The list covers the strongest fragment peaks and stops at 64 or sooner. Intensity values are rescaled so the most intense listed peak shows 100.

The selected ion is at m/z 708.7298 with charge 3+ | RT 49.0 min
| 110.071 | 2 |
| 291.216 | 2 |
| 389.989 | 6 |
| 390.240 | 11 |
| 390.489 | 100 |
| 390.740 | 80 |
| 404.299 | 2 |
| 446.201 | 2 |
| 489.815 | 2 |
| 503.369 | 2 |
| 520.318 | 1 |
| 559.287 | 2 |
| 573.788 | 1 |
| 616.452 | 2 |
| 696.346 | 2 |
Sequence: (itraq4)-DGELHIAEHPAGHLVLK(itraq4), high
Modifications: an iTRAQ 4-plex tag on the N-terminus and an iTRAQ 4-plex tag on K17; Formula: C90[13C]6H154N26[15N]2O26; Error: -2.6 ppm; Bond coverage: 8 of 16; Protein: Pumilio homolog 3 (PUM3, Q15397); Neutral mass: 2123.168 Da; Residues whose order the peaks leave open: D1-E3, I6-H9, P10-H13
Fragment matches:
ion	m/z
H immonium	110.071
y(1)+	291.216
y(2)+	404.299
b(3)+	446.201
y(8)++	489.815
y(3)+	503.369
b(4)+	559.287
b(9)++	573.788
y(4)+	616.452
b(5)+	696.346

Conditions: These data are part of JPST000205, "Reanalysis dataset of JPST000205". The material is from Homo sapiens. Sample details: strain: HCT116; material: cells; health: colorectal cancer; itraq mix: metastatic clone (116, 117) vs non-metastatic parent clone (114, 115). Proteins were subjected to digestion with trypsin. Note that the instrument was LTQ Orbitrap Velos.